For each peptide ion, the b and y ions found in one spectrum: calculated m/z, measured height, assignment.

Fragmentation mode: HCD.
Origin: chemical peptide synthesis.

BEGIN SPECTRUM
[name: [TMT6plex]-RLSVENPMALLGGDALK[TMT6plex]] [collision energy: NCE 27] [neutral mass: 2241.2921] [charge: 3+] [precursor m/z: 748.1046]
| m/z | Height | ion |
| ---: | ---: | ---: |
| 376.276 | 20.0 | y(1) |
| 451.779 | 5.0 | y(7)(2+) |
| 489.360 | 15.0 | y(2) |
| 513.301 | 5.0 | b(7)(2+) |
| 560.397 | 15.0 | y(3) |
| 578.821 | 20.0 | b(8)(2+) |
| 614.339 | 60.0 | b(9)(2+) |
| 670.882 | 100.0 | b(10)(2+) |
| 675.424 | 10.0 | y(4) |
| 727.424 | 85.0 | b(11)(2+) |
| 732.445 | 25.0 | y(5) |
| 755.934 | 30.0 | b(12)(2+) |
| 784.445 | 10.0 | b(13)(2+) |
| 789.467 | 80.0 | y(6) |
| 841.958 | 15.0 | b(14)(2+) |
| 877.477 | 10.0 | b(15)(2+) |
| 902.551 | 20.0 | y(7) |
| 934.019 | 5.0 | b(16)(2+) |
| 1015.635 | 5.0 | y(8) |
END SPECTRUM

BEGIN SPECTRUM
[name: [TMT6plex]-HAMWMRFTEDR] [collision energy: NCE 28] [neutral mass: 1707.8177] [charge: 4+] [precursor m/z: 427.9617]
| m/z | Height | ion |
| ---: | ---: | ---: |
| 175.119 | 14.0 | y(1) |
| 184.118 | 15.0 | b(1)(2+) |
| 219.637 | 13.0 | b(2)(2+) |
| 285.157 | 3.0 | b(3)(2+) |
| 290.146 | 10.0 | y(2) |
| 348.181 | 2.0 | b(6)(3+) |
| 367.229 | 46.0 | b(1) |
| 378.197 | 2.0 | b(4)(2+) |
| 412.206 | 3.0 | y(6)(2+) |
| 419.188 | 3.0 | y(3) |
| 424.527 | 1.0 | y(9)(3+) |
| 438.266 | 47.0 | b(2) |
| 477.727 | 31.0 | y(7)(2+) |
| 512.243 | 2.0 | b(10)(3+) |
| 520.236 | 2.0 | y(4) |
| 569.307 | 9.0 | b(3) |
| 570.766 | 100.0 | y(8)(2+) |
| 636.287 | 26.0 | y(9)(2+) |
| 667.305 | 3.0 | y(5) |
| 671.805 | 8.0 | y(10)(2+) |
END SPECTRUM

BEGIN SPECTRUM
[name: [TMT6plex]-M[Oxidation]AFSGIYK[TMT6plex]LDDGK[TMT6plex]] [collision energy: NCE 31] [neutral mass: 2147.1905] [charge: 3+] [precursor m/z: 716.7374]
| m/z | Height | ion |
| ---: | ---: | ---: |
| 376.276 | 5.7 | y(1) |
| 377.206 | 14.3 | b(1) |
| 433.297 | 100.0 | y(2) |
| 448.243 | 5.7 | b(2) |
| 548.324 | 48.6 | y(3) |
| 567.350 | 8.6 | y(6)(2+) |
| 595.311 | 5.7 | b(3) |
| 648.882 | 20.0 | y(7)(2+) |
| 663.351 | 20.0 | y(4) |
| 686.889 | 14.3 | b(8)(2+) |
| 705.424 | 5.7 | y(8)(2+) |
| 733.935 | 20.0 | y(9)(2+) |
| 739.365 | 2.9 | b(5) |
| 743.431 | 14.3 | b(9)(2+) |
| 776.435 | 20.0 | y(5) |
| 777.451 | 25.7 | y(10)(2+) |
| 800.944 | 42.8 | b(10)(2+) |
| 850.985 | 22.9 | y(11)(2+) |
| 852.449 | 5.7 | b(6) |
| 858.458 | 74.3 | b(11)(2+) |
| 886.503 | 45.7 | y(12)(2+) |
END SPECTRUM

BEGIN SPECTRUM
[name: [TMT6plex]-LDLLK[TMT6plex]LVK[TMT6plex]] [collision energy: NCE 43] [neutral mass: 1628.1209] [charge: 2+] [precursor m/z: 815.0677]
| m/z | Height | ion |
| ---: | ---: | ---: |
| 343.254 | 25.0 | b(1) |
| 376.276 | 57.0 | y(1) |
| 458.281 | 100.0 | b(2) |
| 473.347 | 4.0 | y(4)(2+) |
| 475.344 | 26.0 | y(2) |
| 521.357 | 15.0 | b(5)(2+) |
| 529.889 | 6.0 | y(5)(2+) |
| 571.365 | 44.0 | b(3) |
| 577.899 | 9.0 | b(6)(2+) |
| 586.431 | 24.0 | y(6)(2+) |
| 588.428 | 27.0 | y(3) |
| 627.433 | 5.0 | b(7)(2+) |
| 643.944 | 7.0 | y(7)(2+) |
| 684.449 | 31.0 | b(4) |
| 945.686 | 13.0 | y(4) |
| 1041.707 | 25.0 | b(5) |
| 1058.770 | 5.0 | y(5) |
| 1154.791 | 13.0 | b(6) |
| 1171.854 | 7.0 | y(6) |
| 1253.860 | 5.0 | b(7) |
| 1286.881 | 4.0 | y(7) |
END SPECTRUM

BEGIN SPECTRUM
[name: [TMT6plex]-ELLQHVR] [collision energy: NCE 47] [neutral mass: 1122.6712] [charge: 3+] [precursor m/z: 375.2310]
| m/z | Height | ion |
| ---: | ---: | ---: |
| 175.119 | 31.0 | y(1) |
| 206.127 | 3.0 | y(3)(2+) |
| 274.187 | 16.0 | y(2) |
| 359.213 | 100.0 | b(1) |
| 411.246 | 7.0 | y(3) |
| 472.297 | 19.0 | b(2) |
| 539.305 | 2.0 | y(4) |
| 585.381 | 2.0 | b(3) |
END SPECTRUM

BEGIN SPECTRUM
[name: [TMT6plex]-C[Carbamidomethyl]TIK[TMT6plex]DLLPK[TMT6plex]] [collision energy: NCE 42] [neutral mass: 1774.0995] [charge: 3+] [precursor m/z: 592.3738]
| m/z | Height | ion |
| ---: | ---: | ---: |
| 237.168 | 1.0 | y(2)(2+) |
| 376.276 | 16.0 | y(1) |
| 390.201 | 14.0 | b(1) |
| 473.328 | 100.0 | y(2) |
| 481.299 | 5.0 | b(4)(2+) |
| 491.249 | 12.0 | b(2) |
| 538.812 | 83.0 | b(5)(2+) |
| 586.413 | 13.0 | y(3) |
| 595.354 | 25.0 | b(6)(2+) |
| 604.333 | 7.0 | b(3) |
| 642.936 | 2.0 | y(7)(2+) |
| 651.896 | 13.0 | b(7)(2+) |
| 693.460 | 4.0 | y(8)(2+) |
| 699.497 | 11.0 | y(4) |
| 814.524 | 5.0 | y(5) |
| 1076.617 | 8.0 | b(5) |
| 1189.702 | 4.0 | b(6) |
| 1302.786 | 2.0 | b(7) |
END SPECTRUM

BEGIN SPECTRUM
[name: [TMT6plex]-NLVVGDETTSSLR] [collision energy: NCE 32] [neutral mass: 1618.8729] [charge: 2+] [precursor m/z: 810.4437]
| m/z | Height | ion |
| ---: | ---: | ---: |
| 175.119 | 43.0 | y(1) |
| 288.203 | 5.0 | y(2) |
| 344.213 | 69.0 | b(1) |
| 375.235 | 5.0 | y(3) |
| 457.297 | 85.0 | b(2) |
| 462.267 | 6.0 | y(4) |
| 556.366 | 100.0 | b(3) |
| 563.315 | 5.0 | y(5) |
| 655.434 | 52.0 | b(4) |
| 664.362 | 27.0 | y(6) |
| 712.456 | 9.0 | b(5) |
| 793.405 | 85.0 | y(7) |
| 827.482 | 60.0 | b(6) |
| 908.432 | 9.0 | y(8) |
| 956.525 | 23.0 | b(7) |
| 965.453 | 63.0 | y(9) |
| 1057.573 | 12.0 | b(8) |
| 1064.522 | 77.0 | y(10) |
| 1158.620 | 6.0 | b(9) |
| 1163.590 | 57.0 | y(11) |
| 1245.652 | 6.0 | b(10) |
| 1276.674 | 37.0 | y(12) |
| 1332.684 | 7.0 | b(11) |
| 1445.769 | 12.0 | b(12) |
END SPECTRUM

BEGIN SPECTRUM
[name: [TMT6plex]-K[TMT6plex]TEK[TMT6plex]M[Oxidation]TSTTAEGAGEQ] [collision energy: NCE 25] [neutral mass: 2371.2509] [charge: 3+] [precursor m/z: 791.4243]
| m/z | Height | ion |
| ---: | ---: | ---: |
| 147.076 | 63.2 | y(1) |
| 276.119 | 7.3 | y(2) |
| 333.140 | 11.8 | y(3) |
| 404.178 | 5.9 | y(4) |
| 461.199 | 14.7 | y(5) |
| 590.242 | 5.9 | y(6) |
| 661.279 | 2.9 | y(7) |
| 661.409 | 5.9 | b(5)(2+) |
| 755.449 | 4.4 | b(7)(2+) |
| 805.973 | 5.9 | b(8)(2+) |
| 856.497 | 13.2 | b(9)(2+) |
| 892.016 | 23.5 | b(10)(2+) |
| 956.537 | 52.9 | b(11)(2+) |
| 985.048 | 23.5 | b(12)(2+) |
| 1020.566 | 57.3 | b(13)(2+) |
| 1049.077 | 41.2 | b(14)(2+) |
| 1113.598 | 100.0 | b(15)(2+) |
END SPECTRUM

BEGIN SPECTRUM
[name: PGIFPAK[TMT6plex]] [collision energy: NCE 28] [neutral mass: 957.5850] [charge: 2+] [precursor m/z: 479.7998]
| m/z | Height | ion |
| ---: | ---: | ---: |
| 155.081 | 23.0 | b(2) |
| 268.166 | 45.0 | b(3) |
| 346.221 | 11.0 | y(4)(2+) |
| 376.276 | 9.0 | y(1) |
| 415.234 | 17.0 | b(4) |
| 447.313 | 8.0 | y(2) |
| 512.287 | 2.0 | b(5) |
| 544.366 | 100.0 | y(3) |
| 691.434 | 22.0 | y(4) |
| 804.518 | 1.0 | y(5) |
| 861.540 | 3.0 | y(6) |
END SPECTRUM

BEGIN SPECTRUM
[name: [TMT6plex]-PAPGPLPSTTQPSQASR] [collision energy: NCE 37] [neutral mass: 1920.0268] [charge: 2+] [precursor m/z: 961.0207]
| m/z | Height | ion |
| ---: | ---: | ---: |
| 175.119 | 10.0 | y(1) |
| 262.151 | 2.5 | y(2) |
| 327.223 | 5.0 | b(1) |
| 333.188 | 3.8 | y(3) |
| 398.260 | 100.0 | b(2) |
| 461.247 | 1.2 | y(4) |
| 488.246 | 1.2 | y(9)(2+) |
| 495.313 | 2.5 | b(3) |
| 552.334 | 15.0 | b(4) |
| 580.289 | 2.5 | y(11)(2+) |
| 645.331 | 17.5 | y(6) |
| 649.387 | 1.2 | b(5) |
| 773.390 | 5.0 | y(7) |
| 874.438 | 3.8 | y(8) |
| 946.556 | 2.5 | b(8) |
| 975.485 | 3.8 | y(9) |
| 1047.604 | 2.5 | b(9) |
| 1062.517 | 2.5 | y(10) |
| 1148.651 | 2.5 | b(10) |
| 1159.570 | 25.0 | y(11) |
| 1276.710 | 7.5 | b(11) |
| 1369.707 | 7.5 | y(13) |
| 1426.729 | 6.2 | y(14) |
| 1523.781 | 31.2 | y(15) |
| 1594.818 | 3.8 | y(16) |
END SPECTRUM

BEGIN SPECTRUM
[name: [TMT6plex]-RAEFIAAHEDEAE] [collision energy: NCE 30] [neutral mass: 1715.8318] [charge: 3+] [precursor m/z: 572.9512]
| m/z | Height | ion |
| ---: | ---: | ---: |
| 148.060 | 50.0 | y(1) |
| 219.098 | 43.7 | y(2) |
| 293.679 | 18.7 | b(3)(2+) |
| 423.755 | 6.2 | b(5)(2+) |
| 459.274 | 25.0 | b(6)(2+) |
| 494.793 | 100.0 | b(7)(2+) |
| 563.322 | 75.0 | b(8)(2+) |
| 627.843 | 43.7 | b(9)(2+) |
| 685.357 | 50.0 | b(10)(2+) |
| 749.878 | 43.7 | b(11)(2+) |
| 785.397 | 18.7 | b(12)(2+) |
| 988.578 | 12.5 | b(7) |
END SPECTRUM

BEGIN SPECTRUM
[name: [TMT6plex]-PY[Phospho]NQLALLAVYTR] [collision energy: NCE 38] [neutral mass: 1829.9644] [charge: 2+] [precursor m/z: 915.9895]
| m/z | Height | ion |
| ---: | ---: | ---: |
| 175.119 | 100.0 | y(1) |
| 276.167 | 29.1 | y(2) |
| 439.230 | 59.3 | y(3) |
| 538.298 | 27.9 | y(4) |
| 570.253 | 22.1 | b(2) |
| 609.336 | 69.8 | y(5) |
| 684.296 | 37.2 | b(3) |
| 722.420 | 44.2 | y(6) |
| 812.354 | 76.8 | b(4) |
| 835.504 | 43.0 | y(7) |
| 906.541 | 72.1 | y(8) |
| 925.438 | 46.5 | b(5) |
| 996.475 | 94.2 | b(6) |
| 1019.625 | 41.9 | y(9) |
| 1109.559 | 65.1 | b(7) |
| 1147.683 | 23.3 | y(10) |
| 1222.643 | 36.1 | b(8) |
| 1261.726 | 27.9 | y(11) |
| 1293.681 | 24.4 | b(9) |
| 1392.749 | 12.8 | b(10) |
| 1504.756 | 12.8 | y(12) |
| 1656.860 | 30.2 | b(12) |
END SPECTRUM

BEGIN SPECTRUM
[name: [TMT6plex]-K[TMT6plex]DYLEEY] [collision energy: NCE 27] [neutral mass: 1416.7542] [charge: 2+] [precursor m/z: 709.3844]
| m/z | Height | ion |
| ---: | ---: | ---: |
| 182.081 | 7.0 | y(1) |
| 311.124 | 2.0 | y(2) |
| 440.166 | 2.0 | y(3) |
| 489.805 | 27.0 | b(4)(2+) |
| 554.326 | 72.0 | b(5)(2+) |
| 587.428 | 3.0 | b(1) |
| 618.847 | 100.0 | b(6)(2+) |
| 702.455 | 7.0 | b(2) |
| 716.314 | 2.0 | y(5) |
| 865.518 | 2.0 | b(3) |
| 978.602 | 3.0 | b(4) |
| 1107.645 | 4.0 | b(5) |
END SPECTRUM